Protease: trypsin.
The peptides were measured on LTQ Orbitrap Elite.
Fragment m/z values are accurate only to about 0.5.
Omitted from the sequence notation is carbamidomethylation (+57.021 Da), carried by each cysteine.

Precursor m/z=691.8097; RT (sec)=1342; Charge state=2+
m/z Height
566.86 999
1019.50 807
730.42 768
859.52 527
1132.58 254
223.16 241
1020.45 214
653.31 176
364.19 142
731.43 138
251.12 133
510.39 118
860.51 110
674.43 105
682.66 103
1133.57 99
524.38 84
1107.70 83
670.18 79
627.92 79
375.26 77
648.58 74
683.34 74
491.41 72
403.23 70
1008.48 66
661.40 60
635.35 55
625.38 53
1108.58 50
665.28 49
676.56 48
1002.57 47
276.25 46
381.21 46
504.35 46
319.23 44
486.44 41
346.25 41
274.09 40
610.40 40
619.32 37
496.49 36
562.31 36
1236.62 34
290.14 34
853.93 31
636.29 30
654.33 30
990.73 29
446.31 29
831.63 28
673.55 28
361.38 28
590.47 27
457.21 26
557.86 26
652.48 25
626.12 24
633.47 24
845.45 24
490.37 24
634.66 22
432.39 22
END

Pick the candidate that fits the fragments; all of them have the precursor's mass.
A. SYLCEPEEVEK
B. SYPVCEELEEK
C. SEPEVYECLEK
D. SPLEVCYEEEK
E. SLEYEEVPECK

Option A: SYLCEPEEVEK. The b and y ions that match come to 18 for A, 7 for B, 4 for C, 4 for D and 3 for E.

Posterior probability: 0.99
Matched peaks: 276.25 y2 +EK | 375.26 y3 +V | 504.35 y4 +E | 633.47 y5 +E | 730.42 y6 +P | 859.52 y7 +E | 1019.50 y8 +C | 510.39 y8^2 | 1132.58 y9 +L | 566.86 y9^2 | 251.12 b2 +SY | 364.19 b3 +L | 524.38 b4 +C | 653.31 b5 +E | 1008.48 b8 +PEE | 1107.70 b9 +V | 1236.62 b10 +E | 346.25 b3-H2O | 635.35 b5-H2O | 223.16 a2 | 682.66 parent-H2O^2 | 636.29 b5-H2O iso1 | 654.33 b5 iso1 | 731.43 y6 iso1 | 860.51 y7 iso1 | 1020.45 y8 iso1 | 1108.58 b9 iso1 | 1133.57 y9 iso1